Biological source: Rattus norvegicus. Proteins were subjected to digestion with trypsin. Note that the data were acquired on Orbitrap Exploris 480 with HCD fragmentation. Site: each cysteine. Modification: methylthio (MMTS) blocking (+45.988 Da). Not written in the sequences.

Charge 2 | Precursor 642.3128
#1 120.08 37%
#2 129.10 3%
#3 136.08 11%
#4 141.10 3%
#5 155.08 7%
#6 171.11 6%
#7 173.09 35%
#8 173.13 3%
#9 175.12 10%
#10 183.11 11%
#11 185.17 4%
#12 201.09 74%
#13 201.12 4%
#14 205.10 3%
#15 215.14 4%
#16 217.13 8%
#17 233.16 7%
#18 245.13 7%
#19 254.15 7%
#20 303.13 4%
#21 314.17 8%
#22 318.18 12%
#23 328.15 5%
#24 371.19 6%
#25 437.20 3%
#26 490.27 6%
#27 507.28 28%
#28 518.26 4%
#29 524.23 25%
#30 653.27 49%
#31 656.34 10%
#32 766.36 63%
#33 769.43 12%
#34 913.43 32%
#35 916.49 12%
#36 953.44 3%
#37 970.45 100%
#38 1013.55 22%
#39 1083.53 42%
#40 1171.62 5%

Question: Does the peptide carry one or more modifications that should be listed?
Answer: The answer is no.

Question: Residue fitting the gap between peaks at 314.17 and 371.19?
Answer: Gap 57.02: glycine (G), residue mass 57.02.

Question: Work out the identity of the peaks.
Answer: 175.12 y1 | 437.20 y3 | 524.23 y4 | 653.27 y5 | 766.36 y6 | 913.43 y7 | 970.45 y8 | 1083.53 y9 | 201.09 b2 | 314.17 b3 | 371.19 b4 | 518.26 b5 | 173.09 a2 | 490.27 a5 | 171.11 internal LG | 205.10 internal GF | 318.18 internal LGF | 120.08 immonium F

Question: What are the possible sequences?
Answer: AELGFLESCLR
P(correct): 0.99

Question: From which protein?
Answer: Geranylgeranyl transferase type-2 subunit alpha (Rabggta, Q08602), residues 91 to 101.